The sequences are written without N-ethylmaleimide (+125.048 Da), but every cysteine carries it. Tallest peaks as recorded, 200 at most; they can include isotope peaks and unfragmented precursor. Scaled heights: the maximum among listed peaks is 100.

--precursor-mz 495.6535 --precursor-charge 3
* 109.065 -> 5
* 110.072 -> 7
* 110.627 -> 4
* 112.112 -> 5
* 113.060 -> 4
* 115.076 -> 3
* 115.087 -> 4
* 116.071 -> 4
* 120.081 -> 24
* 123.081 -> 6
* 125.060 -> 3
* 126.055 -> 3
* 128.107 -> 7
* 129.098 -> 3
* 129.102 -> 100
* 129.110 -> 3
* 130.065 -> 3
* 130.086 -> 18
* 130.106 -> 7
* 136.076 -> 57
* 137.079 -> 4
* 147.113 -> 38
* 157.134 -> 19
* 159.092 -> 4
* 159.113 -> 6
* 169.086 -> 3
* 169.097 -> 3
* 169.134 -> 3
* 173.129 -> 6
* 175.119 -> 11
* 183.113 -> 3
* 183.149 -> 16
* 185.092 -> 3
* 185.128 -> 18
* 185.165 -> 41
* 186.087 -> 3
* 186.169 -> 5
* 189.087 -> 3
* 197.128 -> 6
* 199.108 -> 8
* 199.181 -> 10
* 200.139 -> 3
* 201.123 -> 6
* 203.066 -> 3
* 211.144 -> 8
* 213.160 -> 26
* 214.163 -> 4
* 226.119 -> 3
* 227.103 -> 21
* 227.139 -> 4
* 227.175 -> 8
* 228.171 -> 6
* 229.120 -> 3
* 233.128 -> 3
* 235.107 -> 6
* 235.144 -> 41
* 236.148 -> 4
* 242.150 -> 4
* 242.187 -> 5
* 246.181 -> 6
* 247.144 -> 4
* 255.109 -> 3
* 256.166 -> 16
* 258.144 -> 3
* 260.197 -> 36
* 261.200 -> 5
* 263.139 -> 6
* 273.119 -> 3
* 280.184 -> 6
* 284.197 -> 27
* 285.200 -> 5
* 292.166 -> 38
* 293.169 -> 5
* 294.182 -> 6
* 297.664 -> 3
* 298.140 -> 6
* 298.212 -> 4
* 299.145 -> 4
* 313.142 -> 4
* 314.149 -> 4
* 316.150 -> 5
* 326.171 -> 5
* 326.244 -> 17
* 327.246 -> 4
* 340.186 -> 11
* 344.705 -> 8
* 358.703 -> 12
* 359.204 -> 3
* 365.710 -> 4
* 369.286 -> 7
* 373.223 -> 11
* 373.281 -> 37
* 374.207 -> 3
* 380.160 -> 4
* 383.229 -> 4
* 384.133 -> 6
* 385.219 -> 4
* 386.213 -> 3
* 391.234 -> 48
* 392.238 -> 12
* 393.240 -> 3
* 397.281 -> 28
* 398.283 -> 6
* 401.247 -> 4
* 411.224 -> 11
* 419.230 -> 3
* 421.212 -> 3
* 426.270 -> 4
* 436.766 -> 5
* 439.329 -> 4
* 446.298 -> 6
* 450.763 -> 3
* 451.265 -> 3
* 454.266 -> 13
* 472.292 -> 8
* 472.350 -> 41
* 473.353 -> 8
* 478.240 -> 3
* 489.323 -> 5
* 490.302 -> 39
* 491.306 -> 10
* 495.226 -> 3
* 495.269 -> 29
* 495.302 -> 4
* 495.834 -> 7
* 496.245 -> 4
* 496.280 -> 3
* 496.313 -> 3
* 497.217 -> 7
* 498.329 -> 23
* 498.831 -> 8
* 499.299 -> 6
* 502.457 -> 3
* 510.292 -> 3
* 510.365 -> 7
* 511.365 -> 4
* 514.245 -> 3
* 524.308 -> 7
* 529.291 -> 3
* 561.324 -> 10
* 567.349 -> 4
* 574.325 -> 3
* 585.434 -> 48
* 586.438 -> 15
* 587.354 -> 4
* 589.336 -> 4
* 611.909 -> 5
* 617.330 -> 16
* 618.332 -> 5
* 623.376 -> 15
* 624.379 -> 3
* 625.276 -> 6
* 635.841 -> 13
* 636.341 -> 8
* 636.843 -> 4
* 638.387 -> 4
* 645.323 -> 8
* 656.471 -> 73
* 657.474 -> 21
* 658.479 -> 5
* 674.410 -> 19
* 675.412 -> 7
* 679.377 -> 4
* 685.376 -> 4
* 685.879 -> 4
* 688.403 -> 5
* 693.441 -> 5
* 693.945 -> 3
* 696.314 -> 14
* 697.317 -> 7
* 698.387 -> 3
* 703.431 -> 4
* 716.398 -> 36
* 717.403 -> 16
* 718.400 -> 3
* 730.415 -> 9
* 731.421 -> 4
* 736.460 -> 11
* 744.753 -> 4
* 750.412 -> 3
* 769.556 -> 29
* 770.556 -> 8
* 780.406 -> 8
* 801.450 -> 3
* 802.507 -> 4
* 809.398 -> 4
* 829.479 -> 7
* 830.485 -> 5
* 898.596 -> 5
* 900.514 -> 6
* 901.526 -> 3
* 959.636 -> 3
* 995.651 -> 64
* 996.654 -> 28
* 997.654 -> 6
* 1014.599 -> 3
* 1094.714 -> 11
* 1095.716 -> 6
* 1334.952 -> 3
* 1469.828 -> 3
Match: VYKVPEIALVIIK, firm
Molecular formula: C73H125N15O17
Monoisotopic mass: 1483.9378 Da
Precursor error: +0.6 ppm
Cleavages seen: 12 of 12
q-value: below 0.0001
Ions assigned: 129.10 is y1-H2O; 130.09 is y1-NH3; 136.08 is Y immonium; 137.08 is Y immonium isotope; 147.11 is y1; 157.13 is internal IA-CO; 169.13 is internal VP-CO; 185.13 is internal IA; 185.17 is internal LV-CO; 186.17 is internal LV-CO isotope; 197.13 is internal VP; 199.11 is internal PE-CO; 199.18 is internal II-CO; 213.16 is internal LV; 214.16 is internal LV isotope; 227.10 is internal PE; 227.18 is internal II; 228.17 is internal KV; 235.14 is a2; 236.15 is a2 isotope; 242.19 is y2-H2O; 260.20 is y2; 261.20 is y2 isotope; 263.14 is b2; 284.20 is internal ALV; 285.20 is internal ALV isotope; 292.17 is internal YK; 293.17 is internal YK isotope; 294.18 is b5++; 298.21 is internal IAL; 326.17 is internal VPE; 326.24 is internal LVI; 327.25 is internal LVI isotope; 340.19 is internal PEI; 358.70 is b6++; 359.20 is b6++ isotope; 373.22 is b3-H2O; 373.28 is y3; 374.21 is b3-NH3; 391.23 is b3; 392.24 is b3 isotope; 393.24 is b3 2nd isotope; 397.28 is internal IALV; 398.28 is internal IALV isotope; 411.22 is internal PEIA; 439.33 is internal LVII; 450.76 is b8++; 454.27 is internal KVPE; 472.29 is b4-H2O; 472.35 is y4; 473.35 is y4 isotope; 489.32 is y9-H2O++; 490.30 is b4; 491.31 is b4 isotope; 498.33 is y9++; 498.83 is y9++ isotope; 524.31 is internal PEIAL; 585.43 is y5; 586.44 is y5 isotope; 587.35 is b5; 611.91 is y11++; 623.38 is internal PEIALV; 624.38 is internal PEIALV isotope; 656.47 is y6; 657.47 is y6 isotope; 658.48 is y6 2nd isotope; 688.40 is a6; 693.44 is y12++; 693.95 is y12++ isotope; 698.39 is b6-H2O; 716.40 is b6; 717.40 is b6 isotope; 718.40 is b6 2nd isotope; 769.56 is y7; 770.56 is y7 isotope; 829.48 is b7; 830.49 is b7 isotope; 898.60 is y8; 900.51 is b8; 901.53 is b8 isotope; 995.65 is y9; 996.65 is y9 isotope; 997.65 is y9 2nd isotope; 1094.71 is y10; 1095.72 is y10 isotope

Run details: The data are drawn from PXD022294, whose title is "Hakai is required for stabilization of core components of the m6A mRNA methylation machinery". The biological material was derived from Drosophila melanogaster. Conditions of this sample: strain: S2R+; material: cells; genotype: control knockdown (lacZ dsRNA). Enzymatic digestion was performed using trypsin. Measured on Q Exactive Plus (HCD).